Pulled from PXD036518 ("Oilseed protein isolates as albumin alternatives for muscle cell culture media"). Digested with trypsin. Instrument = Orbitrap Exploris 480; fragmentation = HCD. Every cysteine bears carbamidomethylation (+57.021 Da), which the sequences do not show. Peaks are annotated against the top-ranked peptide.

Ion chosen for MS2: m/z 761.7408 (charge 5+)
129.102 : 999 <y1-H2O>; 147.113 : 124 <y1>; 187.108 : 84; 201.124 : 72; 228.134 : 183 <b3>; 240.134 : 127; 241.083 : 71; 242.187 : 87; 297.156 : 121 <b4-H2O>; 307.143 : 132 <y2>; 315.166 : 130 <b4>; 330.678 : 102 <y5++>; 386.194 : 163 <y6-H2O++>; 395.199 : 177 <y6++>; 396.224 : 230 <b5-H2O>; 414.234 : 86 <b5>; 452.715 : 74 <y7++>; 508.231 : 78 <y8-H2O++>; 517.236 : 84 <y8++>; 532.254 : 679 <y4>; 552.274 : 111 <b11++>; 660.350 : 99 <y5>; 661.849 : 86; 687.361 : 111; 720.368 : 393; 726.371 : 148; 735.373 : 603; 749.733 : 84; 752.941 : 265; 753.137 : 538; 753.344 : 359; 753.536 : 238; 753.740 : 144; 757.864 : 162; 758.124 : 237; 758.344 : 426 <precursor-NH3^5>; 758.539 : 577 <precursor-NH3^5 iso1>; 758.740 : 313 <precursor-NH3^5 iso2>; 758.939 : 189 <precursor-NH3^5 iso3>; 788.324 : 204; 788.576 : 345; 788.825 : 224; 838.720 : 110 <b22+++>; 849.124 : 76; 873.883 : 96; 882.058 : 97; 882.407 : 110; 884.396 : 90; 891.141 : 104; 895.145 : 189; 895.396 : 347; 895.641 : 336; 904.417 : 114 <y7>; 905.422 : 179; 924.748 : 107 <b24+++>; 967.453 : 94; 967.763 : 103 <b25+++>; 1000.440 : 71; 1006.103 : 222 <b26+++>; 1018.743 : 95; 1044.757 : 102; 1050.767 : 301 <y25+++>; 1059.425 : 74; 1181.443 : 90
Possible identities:
* GGLSVIKPPTDEQQQRPQEEEEEEEDEKPQCK + a calcium ion in place of two protons (+37.947 Da) (site open): tentative, 40%